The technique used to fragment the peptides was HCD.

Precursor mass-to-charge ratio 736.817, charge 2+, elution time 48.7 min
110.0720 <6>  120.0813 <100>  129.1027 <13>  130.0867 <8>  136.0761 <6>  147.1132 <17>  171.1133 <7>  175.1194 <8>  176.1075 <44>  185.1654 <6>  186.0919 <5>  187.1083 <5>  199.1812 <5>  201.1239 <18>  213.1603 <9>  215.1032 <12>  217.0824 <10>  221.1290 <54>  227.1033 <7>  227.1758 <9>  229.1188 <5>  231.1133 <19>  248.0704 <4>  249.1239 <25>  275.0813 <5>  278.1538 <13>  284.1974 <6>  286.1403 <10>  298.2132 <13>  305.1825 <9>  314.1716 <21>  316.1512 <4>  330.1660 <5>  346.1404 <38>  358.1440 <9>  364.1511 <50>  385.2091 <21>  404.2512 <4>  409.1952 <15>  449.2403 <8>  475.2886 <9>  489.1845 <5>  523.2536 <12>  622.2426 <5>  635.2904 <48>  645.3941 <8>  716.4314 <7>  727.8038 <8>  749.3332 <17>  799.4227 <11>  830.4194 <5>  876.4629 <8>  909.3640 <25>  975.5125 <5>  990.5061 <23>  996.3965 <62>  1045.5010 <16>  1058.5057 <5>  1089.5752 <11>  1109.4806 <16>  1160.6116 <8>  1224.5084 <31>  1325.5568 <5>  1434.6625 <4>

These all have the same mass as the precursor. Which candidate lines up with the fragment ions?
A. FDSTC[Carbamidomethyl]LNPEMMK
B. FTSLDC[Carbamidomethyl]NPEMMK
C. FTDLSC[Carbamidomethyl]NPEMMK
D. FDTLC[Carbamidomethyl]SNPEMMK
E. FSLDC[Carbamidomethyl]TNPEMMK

Choose C, FTDLSC[Carbamidomethyl]NPEMMK. Compare the matched b and y ions: 6 for A, 10 for B, 12 for C, 9 for D and 6 for E.

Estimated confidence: very high, 99%
Interpreted peaks: imm(F) (120.0813) | y1-H2O (129.1027) | y1-NH3 (130.0867) | y1 (147.1132) | internal-LS (201.1239) | internal-TD (217.0824) | a2 (221.1290) | internal-PE (227.1033) | internal-DL (229.1188) | b2-H2O (231.1133) | internal-SC[Carbamidomethyl] (248.0704) | b2 (249.1239) | internal-C[Carbamidomethyl]N (275.0813) | y2 (278.1538) | internal-DLS (316.1512) | internal-TDL (330.1660) | b3-H2O (346.1404) | internal-PEM (358.1440) | b3 (364.1511) | y3 (409.1952) | internal-PEMM (489.1845) | y5 (635.2904) | prec-H2O²⁺ (727.8038) | y6 (749.3332) | y7 (909.3640) | y8 (996.3965) | y9 (1109.4806) | y10 (1224.5084) | y11 (1325.5568)